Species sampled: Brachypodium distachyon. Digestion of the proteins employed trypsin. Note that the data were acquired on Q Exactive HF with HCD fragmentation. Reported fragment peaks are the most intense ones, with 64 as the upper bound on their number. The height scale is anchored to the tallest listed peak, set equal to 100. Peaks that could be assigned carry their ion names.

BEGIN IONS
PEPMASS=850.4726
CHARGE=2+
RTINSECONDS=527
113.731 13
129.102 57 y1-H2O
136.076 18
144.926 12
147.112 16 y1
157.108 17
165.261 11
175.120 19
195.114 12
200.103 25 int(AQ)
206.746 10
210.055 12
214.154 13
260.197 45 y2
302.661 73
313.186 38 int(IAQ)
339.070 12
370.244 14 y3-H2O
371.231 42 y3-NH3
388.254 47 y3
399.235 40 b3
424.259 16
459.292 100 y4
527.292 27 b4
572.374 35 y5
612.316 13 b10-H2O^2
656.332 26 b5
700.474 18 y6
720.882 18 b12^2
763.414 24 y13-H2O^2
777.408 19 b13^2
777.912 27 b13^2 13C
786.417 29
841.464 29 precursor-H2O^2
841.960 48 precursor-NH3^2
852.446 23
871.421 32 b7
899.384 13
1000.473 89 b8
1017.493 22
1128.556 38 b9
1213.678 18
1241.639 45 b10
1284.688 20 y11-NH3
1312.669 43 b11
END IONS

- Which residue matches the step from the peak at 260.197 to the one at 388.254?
  The two peaks differ by 128.057; this matches glutamine (Q), residue mass 128.059.

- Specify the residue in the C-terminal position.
  Lysine, symbol K.

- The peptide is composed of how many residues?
  The peptide is 14 residues long.

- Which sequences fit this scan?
  #1 RLEQETNEKIAQLK: 99%

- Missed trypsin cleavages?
  2 missed: after R1 and K9.

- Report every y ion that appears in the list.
  y1, y2, y3, y4, y5 and y6.